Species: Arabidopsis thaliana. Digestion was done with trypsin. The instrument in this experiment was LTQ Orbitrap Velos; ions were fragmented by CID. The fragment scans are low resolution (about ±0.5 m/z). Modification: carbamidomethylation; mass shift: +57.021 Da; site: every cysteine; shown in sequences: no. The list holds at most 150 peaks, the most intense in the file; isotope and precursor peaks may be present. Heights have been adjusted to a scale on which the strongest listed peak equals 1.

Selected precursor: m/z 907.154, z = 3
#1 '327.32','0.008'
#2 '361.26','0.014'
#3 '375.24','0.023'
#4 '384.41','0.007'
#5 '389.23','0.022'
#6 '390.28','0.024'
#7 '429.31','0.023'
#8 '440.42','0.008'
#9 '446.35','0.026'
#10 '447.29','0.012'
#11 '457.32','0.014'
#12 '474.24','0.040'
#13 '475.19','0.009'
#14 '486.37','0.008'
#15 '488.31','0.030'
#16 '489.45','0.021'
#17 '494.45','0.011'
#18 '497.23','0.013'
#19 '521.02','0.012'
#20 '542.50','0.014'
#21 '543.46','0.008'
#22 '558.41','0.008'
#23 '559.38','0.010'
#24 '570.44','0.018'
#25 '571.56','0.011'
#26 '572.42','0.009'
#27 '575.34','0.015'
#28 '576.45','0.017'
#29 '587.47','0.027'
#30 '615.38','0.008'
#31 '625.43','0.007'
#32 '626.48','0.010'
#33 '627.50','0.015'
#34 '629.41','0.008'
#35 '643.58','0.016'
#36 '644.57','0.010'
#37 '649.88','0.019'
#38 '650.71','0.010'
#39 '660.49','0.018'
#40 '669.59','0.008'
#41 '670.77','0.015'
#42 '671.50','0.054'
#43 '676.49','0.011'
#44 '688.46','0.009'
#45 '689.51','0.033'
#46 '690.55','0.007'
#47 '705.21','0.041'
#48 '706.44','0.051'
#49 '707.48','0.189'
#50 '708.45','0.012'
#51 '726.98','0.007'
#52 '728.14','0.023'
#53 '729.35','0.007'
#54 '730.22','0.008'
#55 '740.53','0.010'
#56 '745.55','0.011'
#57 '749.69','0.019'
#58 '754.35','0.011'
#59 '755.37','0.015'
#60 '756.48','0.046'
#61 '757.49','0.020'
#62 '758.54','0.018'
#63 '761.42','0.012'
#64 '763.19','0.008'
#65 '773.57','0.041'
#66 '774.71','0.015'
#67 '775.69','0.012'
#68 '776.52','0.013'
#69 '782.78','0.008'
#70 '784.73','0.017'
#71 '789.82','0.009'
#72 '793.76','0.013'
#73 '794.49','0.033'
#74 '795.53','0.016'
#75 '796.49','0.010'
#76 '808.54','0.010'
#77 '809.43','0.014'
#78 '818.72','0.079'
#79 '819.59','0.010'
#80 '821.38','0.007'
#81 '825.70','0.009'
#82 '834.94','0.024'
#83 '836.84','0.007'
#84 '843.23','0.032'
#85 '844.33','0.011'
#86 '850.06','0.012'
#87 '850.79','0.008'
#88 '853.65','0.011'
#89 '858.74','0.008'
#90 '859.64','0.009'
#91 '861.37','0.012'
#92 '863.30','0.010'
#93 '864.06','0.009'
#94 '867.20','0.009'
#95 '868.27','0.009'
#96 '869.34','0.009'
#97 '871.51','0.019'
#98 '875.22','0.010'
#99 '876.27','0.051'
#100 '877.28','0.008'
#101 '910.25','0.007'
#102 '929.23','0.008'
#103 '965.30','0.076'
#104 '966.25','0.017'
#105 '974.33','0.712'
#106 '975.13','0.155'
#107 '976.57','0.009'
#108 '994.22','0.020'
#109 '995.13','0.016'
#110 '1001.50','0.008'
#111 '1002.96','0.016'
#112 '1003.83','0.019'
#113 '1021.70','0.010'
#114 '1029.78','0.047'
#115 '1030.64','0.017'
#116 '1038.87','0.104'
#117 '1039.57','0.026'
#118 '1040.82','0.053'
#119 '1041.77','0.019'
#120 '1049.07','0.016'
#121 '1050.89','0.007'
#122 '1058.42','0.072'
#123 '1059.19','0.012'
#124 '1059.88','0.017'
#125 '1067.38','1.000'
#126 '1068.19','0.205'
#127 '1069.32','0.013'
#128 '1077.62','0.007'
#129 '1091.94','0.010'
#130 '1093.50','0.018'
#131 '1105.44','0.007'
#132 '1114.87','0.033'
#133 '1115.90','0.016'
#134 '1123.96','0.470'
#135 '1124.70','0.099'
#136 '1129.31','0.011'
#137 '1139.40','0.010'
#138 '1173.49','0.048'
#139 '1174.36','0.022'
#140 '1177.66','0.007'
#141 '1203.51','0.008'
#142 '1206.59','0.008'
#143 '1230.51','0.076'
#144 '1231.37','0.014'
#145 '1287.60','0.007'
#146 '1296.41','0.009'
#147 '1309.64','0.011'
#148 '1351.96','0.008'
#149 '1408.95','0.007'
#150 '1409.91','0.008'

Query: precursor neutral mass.
With 1.00728 as the proton mass, (m/z − 1.00728) × 3 = 2718.440 Da.

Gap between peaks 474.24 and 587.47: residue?
Gap of 113.23 observed, consistent with residue mass 113.08 for leucine or isoleucine (L/I).

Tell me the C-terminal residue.
Lysine, K.

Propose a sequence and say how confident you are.
1. IFNVLGEPVDNLGPVDTRTTSPIHK, 99%

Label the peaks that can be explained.
b(3) (375.24), a(4) (446.35), b(4) (474.24), b(4) isotope (475.19), b(5) (587.47), y(13)^2+ (705.21), b(7)-17 (756.48), b(7)-17 isotope (757.49), b(7) (773.57), b(7) isotope (774.71), y(15)^2+ (818.72), y(16)^2+ (876.27), y(18)-18^2+ (965.30), y(18)^2+ (974.33), y(19)-18^2+ (1029.78), y(19)^2+ (1038.87), y(9) (1040.82), y(9) isotope (1041.77), y(20)^2+ (1067.38), y(21)-18^2+ (1114.87), y(21)^2+ (1123.96), y(22)^2+ (1173.49), y(23)^2+ (1230.51)

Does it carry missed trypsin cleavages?
The peptide has 1, after R18.

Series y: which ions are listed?
y9, y13, y15, y16, y18, y19, y20, y21, y22 and y23.

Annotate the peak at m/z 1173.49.
The ion at m/z 1173.49 is y(22)^2+, corresponding to the last 22 residues (VLGEPVDNLGPVDTRTTSPIHK), charge 2+.

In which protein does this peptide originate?
ATP synthase subunit beta, chloroplastic (atpB, P19366), residues 110 to 134.